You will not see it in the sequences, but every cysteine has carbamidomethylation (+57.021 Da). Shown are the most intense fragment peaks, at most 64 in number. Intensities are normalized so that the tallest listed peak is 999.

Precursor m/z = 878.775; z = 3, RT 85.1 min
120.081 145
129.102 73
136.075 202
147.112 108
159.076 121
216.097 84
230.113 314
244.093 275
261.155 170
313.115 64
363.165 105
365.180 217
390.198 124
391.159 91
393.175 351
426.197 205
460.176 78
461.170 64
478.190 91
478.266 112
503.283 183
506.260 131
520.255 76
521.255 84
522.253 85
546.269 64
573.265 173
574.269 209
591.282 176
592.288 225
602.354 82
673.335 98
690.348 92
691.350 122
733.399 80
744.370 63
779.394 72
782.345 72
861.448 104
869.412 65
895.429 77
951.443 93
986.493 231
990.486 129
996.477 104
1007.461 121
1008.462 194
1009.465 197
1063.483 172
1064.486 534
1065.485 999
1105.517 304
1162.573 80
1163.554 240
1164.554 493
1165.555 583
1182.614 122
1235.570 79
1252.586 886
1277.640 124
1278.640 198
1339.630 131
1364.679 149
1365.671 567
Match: LPYANNALEPVISQQTIDYHYGK
Match confidence: 90%
Calculated mass: 2633.3126 Da
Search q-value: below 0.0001
Neutral mass: 2633.303 Da
Peaks accounted for:
y1-H2O: 129.102
immonium Y: 136.075
y1: 147.112
b6: 673.335
b7: 744.370
y6: 782.345
y7: 895.429
b9: 986.493
y8: 996.477
b11: 1182.614
y10-NH3: 1235.570
y10: 1252.586
y11: 1339.630
Likely interfering peptide: TGAYIFDEQMVLNEK, 2+, precursor 879.42. Ions: b2 159.076, b3 230.113, y3 390.198, b4 393.175, y4 503.283, b5 506.260, y5 602.354, y7 861.448, y8 990.486, y9 1105.517, y11 1365.671

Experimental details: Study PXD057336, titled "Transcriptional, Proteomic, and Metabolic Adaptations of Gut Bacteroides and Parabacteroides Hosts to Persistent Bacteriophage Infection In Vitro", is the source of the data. The protein sample was treated with trypsin for digestion. Fragmentation: HCD; instrument: Orbitrap Exploris 480.